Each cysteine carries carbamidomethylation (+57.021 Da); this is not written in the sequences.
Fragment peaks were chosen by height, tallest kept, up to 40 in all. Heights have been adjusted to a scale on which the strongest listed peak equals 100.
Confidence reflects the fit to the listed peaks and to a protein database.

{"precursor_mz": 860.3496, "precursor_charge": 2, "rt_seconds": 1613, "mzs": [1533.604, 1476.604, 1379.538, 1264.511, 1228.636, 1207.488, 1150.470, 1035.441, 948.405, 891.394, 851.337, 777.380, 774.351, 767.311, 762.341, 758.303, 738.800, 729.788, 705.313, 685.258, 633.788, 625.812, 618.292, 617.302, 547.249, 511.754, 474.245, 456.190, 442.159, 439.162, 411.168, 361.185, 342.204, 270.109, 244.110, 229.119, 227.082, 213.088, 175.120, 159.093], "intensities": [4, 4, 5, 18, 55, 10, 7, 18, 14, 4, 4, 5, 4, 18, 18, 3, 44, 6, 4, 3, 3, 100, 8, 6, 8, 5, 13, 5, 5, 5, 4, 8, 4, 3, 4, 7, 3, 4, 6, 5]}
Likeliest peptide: WGPDGGDSGEGSAGEGER
Certainty: very strong, 99%
Elemental formula: C68H98N22O31
Error: +4.5 ppm
Explained intensity: 53%
Neutral mass: 1718.685 Da
Fragment matches: Imm-W at 159.09, y1 at 175.12, int PD at 213.09, b2 at 244.11, int GPD at 270.11, y3 at 361.19, int PDGGD at 442.16, b4 at 456.19, y5 at 547.25, y6 at 618.29, b7 at 685.26, y7 at 705.31, y16-H2O^2 at 729.79, y16^2 at 738.80, y17-H2O^2 at 758.30, y8 at 762.34, y17^2 at 767.31, parent-H2O^2 at 851.34, y9 at 891.39, y10 at 948.41, y11 at 1035.44, y12 at 1150.47, y13 at 1207.49, y14 at 1264.51, y15 at 1379.54, y16 at 1476.60, y17 at 1533.60

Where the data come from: Taxonomy: Homo sapiens. Fragmented by HCD.